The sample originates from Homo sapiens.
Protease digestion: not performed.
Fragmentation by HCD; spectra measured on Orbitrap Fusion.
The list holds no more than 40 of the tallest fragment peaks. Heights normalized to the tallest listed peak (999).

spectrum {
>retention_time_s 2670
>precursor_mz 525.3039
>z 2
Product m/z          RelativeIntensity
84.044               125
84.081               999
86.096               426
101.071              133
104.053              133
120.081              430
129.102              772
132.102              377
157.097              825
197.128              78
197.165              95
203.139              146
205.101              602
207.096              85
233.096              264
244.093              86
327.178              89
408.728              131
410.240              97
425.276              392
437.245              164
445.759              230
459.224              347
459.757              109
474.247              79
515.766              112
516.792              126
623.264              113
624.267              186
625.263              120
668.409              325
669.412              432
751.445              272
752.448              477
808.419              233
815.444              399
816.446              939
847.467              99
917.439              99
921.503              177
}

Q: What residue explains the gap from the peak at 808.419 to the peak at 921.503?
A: Gap 113.084: leucine or isoleucine (L/I), residue mass 113.084.

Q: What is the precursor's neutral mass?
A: The m/z less the proton mass (1.00728), all multiplied by 2, is 1048.593 Da.

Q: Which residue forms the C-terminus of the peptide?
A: Leucine or isoleucine, written L/I.

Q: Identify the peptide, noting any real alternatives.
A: KLSKDQFAL (high, 99%)

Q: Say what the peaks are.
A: 84.044 -> immonium Q-17, 84.081 -> immonium K-17, 86.096 -> immonium L/I, 101.071 -> immonium Q, 120.081 -> immonium F, 132.102 -> y1, 203.139 -> y2, 459.757 -> b8^2+, 516.792 -> prec-17^2+, 808.419 -> y7, 847.467 -> b7, 921.503 -> y8
Another precursor seems to contribute: TMM(ox)SRPPVL [z=2] - 233.096 -> b2, 425.276 -> y4, 623.264 -> b5, 668.409 -> y6, 815.444 -> y7